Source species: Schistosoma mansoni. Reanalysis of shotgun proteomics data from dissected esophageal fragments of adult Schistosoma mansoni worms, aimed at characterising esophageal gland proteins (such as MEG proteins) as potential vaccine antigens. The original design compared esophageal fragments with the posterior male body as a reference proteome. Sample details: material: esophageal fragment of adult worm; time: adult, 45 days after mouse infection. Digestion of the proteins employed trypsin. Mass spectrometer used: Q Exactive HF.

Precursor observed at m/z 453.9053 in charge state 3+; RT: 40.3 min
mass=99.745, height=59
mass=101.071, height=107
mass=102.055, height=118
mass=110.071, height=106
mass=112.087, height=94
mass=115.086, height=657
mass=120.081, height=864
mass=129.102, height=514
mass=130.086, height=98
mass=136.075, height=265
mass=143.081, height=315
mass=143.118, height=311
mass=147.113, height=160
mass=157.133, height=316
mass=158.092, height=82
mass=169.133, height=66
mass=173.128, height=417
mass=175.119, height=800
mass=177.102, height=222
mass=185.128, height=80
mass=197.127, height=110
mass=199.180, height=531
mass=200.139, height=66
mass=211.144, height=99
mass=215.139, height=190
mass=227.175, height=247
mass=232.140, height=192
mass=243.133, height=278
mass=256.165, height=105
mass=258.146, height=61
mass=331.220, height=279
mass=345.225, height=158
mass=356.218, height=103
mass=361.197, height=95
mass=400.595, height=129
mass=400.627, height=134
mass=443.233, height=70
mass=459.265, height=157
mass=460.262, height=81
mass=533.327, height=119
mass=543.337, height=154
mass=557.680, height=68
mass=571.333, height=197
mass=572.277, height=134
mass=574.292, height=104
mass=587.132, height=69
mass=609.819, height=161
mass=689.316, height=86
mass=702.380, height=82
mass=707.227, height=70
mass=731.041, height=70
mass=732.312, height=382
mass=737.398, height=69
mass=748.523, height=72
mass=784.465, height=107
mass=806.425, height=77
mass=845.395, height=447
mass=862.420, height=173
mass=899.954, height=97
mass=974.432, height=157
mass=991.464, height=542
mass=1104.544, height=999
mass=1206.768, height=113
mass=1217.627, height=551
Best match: AALLELC[Carbamidomethyl]EERR, near certain
Matched intensity: 56%; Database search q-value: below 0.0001; Protein: Spectrin alpha chain (A0A5K4F8H0); Protein's organism: Schistosoma mansoni; Measured neutral mass: 1358.694 Da; Order not fixed by the main ion series: L6-E8
Peak labels: immonium E at 102.055; immonium R-17 at 112.087; a2 at 115.086; b2 at 143.081; internal-AL-28 at 157.133; y1-17 at 158.092; y1 at 175.119; internal-AL at 185.128; internal-LL-28 at 199.180; internal-LE-28 at 215.139; internal-LL at 227.175; internal-LE at 243.133; b3 at 256.165; y2 at 331.220; internal-LLE at 356.218; y3-17 at 443.233; y3 at 460.262; y4-17 at 572.277; y5-17 at 732.312; y6-17 at 845.395; y6 at 862.420; y7-17 at 974.432; y7 at 991.464; y8 at 1104.544; y9 at 1217.627